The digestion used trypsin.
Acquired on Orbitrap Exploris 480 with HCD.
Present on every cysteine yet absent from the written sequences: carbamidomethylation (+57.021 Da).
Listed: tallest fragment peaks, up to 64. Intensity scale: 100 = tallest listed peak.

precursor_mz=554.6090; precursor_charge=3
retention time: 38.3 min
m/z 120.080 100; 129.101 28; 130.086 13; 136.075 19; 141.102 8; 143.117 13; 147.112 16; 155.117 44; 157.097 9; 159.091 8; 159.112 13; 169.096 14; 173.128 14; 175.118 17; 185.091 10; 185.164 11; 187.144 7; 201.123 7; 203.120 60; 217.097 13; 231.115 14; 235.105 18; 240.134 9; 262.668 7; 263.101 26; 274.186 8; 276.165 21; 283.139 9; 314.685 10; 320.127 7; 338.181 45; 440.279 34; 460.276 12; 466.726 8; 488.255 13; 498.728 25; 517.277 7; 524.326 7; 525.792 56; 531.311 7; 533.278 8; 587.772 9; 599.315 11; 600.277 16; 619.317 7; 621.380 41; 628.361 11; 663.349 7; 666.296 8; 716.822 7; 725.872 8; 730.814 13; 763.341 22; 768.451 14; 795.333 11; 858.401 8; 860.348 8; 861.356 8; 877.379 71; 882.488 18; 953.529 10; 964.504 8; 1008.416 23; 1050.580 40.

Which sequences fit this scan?
#1 FDTTM(ox)PANFPHIVR (prob. 0.99)

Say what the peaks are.
| m/z | ion |
|---|---|
| 175.12 | y1 |
| 274.19 | y2 |
| 524.33 | y4 |
| 262.67 | y4(2+) |
| 621.38 | y5 |
| 768.45 | y6 |
| 882.49 | y7 |
| 953.53 | y8 |
| 1050.58 | y9 |
| 525.79 | y9(2+) |
| 599.32 | y10(2+) |
| 263.10 | b2 |
| 517.28 | y9-17(2+) |
| 235.11 | a2 |
| 283.14 | PAN internal |
| 120.08 | imm. F |

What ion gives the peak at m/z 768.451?
The peak at m/z 768.451 belongs to y6, i.e. the last 6 residues (FPHIVR), charge 1+.

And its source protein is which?
ANK_REP_REGION domain-containing protein (CELE_F45F2.10, Q22974), residues 712 to 725.

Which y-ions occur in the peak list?
y1, y2, y4, y5, y6, y7, y8, y9 and y10.